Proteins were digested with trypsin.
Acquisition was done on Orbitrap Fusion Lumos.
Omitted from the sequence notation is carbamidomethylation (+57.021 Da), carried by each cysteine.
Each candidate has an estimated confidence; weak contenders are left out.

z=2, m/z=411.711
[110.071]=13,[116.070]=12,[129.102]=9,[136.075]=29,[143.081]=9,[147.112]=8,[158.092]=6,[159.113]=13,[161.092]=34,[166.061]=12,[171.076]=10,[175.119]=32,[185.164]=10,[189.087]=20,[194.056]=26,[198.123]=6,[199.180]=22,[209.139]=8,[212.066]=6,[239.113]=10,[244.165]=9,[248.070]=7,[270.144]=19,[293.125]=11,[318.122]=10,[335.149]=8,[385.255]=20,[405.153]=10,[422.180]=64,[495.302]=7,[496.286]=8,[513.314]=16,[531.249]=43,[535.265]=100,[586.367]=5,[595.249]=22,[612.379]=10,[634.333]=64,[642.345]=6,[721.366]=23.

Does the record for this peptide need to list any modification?
No.

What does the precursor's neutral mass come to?
In daltons, 821.407, from (m/z − 1.00728) × 2.

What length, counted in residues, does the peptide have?
Residue count: 7.

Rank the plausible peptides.
TSVISCR
Certainty: confident, 99%
Runners-up: none close

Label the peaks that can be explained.
| m/z | ion |
|---|---|
| 535.265 | y(4) |
| 422.180 | y(3) |
| 634.333 | y(5) |
| 161.092 | a(2) |
| 175.119 | y(1) |
| 721.366 | y(6) |
| 189.087 | b(2) |
| 270.144 | b(3)-H2O |
| 318.122 | y(2)-NH3 |
| 171.076 | b(2)-H2O |
| 405.153 | y(3)-NH3 |
| 335.149 | y(2) |
| 248.070 | int SC |
| 158.092 | y(1)-NH3 |

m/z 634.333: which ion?
Peak m/z 634.333 -> y(5): the last 5 residues (VISCR), charge 1+.

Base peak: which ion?
The ion y(4) gives the peak at m/z 535.265; it corresponds to the last 4 residues (ISCR), charge 1+.